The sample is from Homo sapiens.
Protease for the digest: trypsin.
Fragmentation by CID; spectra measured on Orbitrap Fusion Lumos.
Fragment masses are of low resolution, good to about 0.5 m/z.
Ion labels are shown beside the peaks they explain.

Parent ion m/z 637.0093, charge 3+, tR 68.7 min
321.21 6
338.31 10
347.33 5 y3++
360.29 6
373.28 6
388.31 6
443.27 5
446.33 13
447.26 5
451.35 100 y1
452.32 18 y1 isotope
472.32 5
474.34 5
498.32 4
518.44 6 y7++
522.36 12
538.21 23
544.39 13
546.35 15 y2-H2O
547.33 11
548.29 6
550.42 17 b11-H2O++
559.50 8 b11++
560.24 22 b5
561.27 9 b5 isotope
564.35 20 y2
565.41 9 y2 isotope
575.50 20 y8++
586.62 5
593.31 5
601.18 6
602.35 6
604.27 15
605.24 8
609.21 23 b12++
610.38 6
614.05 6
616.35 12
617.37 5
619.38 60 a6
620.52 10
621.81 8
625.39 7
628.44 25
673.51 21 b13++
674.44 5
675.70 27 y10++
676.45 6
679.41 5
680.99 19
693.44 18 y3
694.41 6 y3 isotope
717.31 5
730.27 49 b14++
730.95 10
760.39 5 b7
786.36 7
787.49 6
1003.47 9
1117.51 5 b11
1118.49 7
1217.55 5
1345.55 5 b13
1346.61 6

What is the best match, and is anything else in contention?
1. TSEEISLNDAGVELK[+304.2071], almost certain

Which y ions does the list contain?
y1, y2, y3, y7, y8 and y10.

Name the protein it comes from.
Golgin subfamily B member 1 (GOLGB1, Q14789), residues 648 to 662.

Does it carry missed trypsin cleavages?
No.

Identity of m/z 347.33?
m/z 347.33 is due to y3++, that is, the last 3 residues (ELK), charge 2+.